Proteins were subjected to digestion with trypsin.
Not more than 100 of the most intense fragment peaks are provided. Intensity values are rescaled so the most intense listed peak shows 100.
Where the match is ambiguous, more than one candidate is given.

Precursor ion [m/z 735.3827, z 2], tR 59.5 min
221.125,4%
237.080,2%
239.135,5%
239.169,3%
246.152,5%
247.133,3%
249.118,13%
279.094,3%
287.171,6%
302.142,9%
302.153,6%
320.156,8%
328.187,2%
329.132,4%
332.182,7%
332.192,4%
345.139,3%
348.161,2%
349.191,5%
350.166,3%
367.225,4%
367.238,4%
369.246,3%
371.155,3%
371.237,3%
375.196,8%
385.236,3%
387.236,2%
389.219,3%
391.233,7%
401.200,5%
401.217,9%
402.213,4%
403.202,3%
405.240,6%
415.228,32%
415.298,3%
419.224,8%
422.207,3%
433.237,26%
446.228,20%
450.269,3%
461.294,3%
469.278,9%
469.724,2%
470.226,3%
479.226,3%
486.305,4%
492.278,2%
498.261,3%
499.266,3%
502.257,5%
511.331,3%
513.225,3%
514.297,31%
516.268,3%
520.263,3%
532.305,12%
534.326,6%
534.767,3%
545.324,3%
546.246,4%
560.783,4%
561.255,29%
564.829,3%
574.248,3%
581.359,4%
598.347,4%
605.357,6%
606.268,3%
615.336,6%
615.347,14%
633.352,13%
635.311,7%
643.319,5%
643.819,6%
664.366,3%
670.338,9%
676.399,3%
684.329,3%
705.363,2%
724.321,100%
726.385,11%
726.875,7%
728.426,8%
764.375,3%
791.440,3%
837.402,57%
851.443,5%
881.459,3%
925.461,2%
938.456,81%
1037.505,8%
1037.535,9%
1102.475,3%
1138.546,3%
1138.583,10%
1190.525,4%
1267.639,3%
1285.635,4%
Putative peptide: IAFTVTIYDAEAR
Estimated probability: 99%
Modified residues: none
Share of listed intensity explained: 66%
Bond coverage: 10 of 12
Neutral mass: 1468.751 Da
Order taken from the database: I1-A2, A12-R13
Labelled peaks: 246.15 y2, 375.20 y3, 446.23 y4, 561.26 y5, 724.32 y6, 837.40 y7, 938.46 y8, 469.72 y8^2, 1037.54 y9, 1138.58 y10, 1285.64 y11, 643.32 y11^2, 332.19 b3, 433.24 b4, 532.31 b5, 633.35 b6, 560.78 y10-18^2, 1267.64 y11-18, 670.34 y12-17^2, 415.23 b4-18, 514.30 b5-18, 615.35 b6-18, 728.43 b7-18, 605.36 a6, 726.39 precursor-18^2, 726.88 precursor-17^2, 279.09 int. YD, 320.16 int. AFT, 419.22 int. AFTV, 470.23 y8^2 13C, 643.82 y11^2 13C